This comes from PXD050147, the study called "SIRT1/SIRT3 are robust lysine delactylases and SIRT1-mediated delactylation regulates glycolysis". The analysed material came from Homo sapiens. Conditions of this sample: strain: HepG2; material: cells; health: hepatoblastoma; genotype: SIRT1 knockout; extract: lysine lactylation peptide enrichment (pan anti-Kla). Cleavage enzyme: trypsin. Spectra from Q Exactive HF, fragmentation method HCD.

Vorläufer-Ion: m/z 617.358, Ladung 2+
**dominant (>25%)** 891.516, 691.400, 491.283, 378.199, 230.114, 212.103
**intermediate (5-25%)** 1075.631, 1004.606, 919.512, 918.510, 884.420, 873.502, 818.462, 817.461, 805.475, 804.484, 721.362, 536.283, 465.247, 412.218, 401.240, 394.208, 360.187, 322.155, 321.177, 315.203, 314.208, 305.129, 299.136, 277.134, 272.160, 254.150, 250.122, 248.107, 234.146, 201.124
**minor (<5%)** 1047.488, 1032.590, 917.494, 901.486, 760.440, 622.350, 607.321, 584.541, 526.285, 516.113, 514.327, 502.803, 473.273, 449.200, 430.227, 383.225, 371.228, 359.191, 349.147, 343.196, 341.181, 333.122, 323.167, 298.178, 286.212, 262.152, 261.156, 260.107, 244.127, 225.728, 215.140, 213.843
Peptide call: ASAISIK[Lactyl]LGSSK - probable
PTMs: lactylation on K7; Formula: C53H96N14O19; Calculated mass: 1232.6976 Da; Explained intensity: 69%; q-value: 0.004; Residues the ladder does not order: A1-S2, S11-K12
Fragment assignments: internal-IS = 201.12, b3-H2O+ = 212.10, b3+ = 230.11, y2+ = 234.15, internal-SAI-H2O = 254.15, internal-SAI = 272.16, internal-IK[Lactyl]-CO = 286.21, internal-IK[Lactyl] = 314.21, a4+ = 315.20, y3+ = 321.18, b4+ = 343.20, internal-SAIS = 359.19, y4-H2O+ = 360.19, internal-K[Lactyl]LG = 371.23, y4+ = 378.20, internal-SIK[Lactyl] = 401.24, b5-H2O+ = 412.22, b5+ = 430.23, y5-H2O+ = 473.27, y5+ = 491.28, y9++ = 502.80, internal-ISIK[Lactyl] = 514.33, y6+ = 691.40, y7+ = 804.48, y8-H2O+ = 873.50, y8+ = 891.52, y9+ = 1004.61, y10+ = 1075.63